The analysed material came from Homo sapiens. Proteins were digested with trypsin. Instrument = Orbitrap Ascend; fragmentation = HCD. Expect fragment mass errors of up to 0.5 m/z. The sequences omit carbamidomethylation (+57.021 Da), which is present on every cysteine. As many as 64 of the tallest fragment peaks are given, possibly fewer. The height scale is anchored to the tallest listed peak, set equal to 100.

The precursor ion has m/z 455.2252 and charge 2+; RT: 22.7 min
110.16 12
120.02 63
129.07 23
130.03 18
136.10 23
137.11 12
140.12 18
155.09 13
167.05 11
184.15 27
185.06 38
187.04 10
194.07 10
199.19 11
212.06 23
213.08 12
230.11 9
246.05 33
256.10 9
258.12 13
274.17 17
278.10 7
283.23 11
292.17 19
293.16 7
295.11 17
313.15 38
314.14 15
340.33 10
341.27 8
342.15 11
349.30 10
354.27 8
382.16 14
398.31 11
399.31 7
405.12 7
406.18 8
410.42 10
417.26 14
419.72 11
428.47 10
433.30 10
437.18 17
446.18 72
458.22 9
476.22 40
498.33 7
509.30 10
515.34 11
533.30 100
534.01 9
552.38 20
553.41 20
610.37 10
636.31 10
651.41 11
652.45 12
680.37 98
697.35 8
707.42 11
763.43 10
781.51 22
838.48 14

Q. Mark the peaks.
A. 185.06 -> y1 +R[Label:13C(6)15N(4)], 256.10 -> y2 +A, 313.15 -> y3 +G, 476.22 -> y4 +Y, 533.30 -> y5 +G, 680.37 -> y6 +F, 781.51 -> y7 +T, 230.11 -> b2 +QT, 212.06 -> b2-H2O, 636.31 -> b6-H2O, 406.18 -> a4, 446.18 -> p-H2O++, 120.02 -> immonium F, 136.10 -> immonium Y

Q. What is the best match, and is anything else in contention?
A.
1. QTFGYGAR[Label:13C(6)15N(4)] (0.99)

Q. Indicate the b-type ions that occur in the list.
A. b2.

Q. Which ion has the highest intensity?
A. Assignment for m/z 533.30: y5, i.e. the last 5 residues (GYGAR), charge 1+.